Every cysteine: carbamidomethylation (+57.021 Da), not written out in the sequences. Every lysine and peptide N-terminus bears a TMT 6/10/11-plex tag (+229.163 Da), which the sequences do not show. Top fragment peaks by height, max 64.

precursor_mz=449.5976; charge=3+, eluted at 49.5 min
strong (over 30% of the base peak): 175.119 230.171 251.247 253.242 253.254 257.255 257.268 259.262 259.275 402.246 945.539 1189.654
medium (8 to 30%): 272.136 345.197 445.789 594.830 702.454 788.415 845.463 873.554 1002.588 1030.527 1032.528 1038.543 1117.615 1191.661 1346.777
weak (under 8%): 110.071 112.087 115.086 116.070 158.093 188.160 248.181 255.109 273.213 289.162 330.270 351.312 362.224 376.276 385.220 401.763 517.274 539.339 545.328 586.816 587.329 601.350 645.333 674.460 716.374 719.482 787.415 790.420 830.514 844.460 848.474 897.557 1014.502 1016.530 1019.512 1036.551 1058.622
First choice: DKQDLNR
Est. probability: 99%
Modified residues: only the fixed ones | Chemical formula: C51[13C]8H101N15[15N]2O18 | Monoisotopic mass: 1345.7720 Da | Cleavages seen: 6 of 6 | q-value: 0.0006 | From protein: Vitellogenin domain-containing protein (MGAL_10B068583, A0A8B6DJL7) | Protein positions: 1439-1445 | Neutral mass: 1345.771 Da
Fragment ions: 175.119 (y1); 289.162 (y2); 402.246 (y3); 517.274 (y4); 645.333 (y5); 1002.588 (y6); 345.197 (b1); 702.454 (b2); 830.514 (b3); 945.539 (b4); 1058.622 (b5); 158.093 (y1-NH3); 272.136 (y2-NH3); 385.220 (y3-NH3); 674.460 (a2); 1346.777 (prec); 601.350 (internal KQD); 112.087 (imm(R-NH3)); 230.171 (whole tag)

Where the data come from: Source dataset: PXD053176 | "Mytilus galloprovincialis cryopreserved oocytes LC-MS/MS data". Sample: Mytilus galloprovincialis. The study tests how two cryoprotectants, dimethyl sulfoxide and ethylene glycol, affect Mediterranean mussel oocytes, either alone with flash freezing or followed by monitored slow freezing, against seawater controls. Oocytes from four females were split into five treatments. The 20 samples were TMT-labelled and pooled, so each run holds a mix of conditions. The digest was prepared with trypsin. The instrument was LTQ Orbitrap Elite.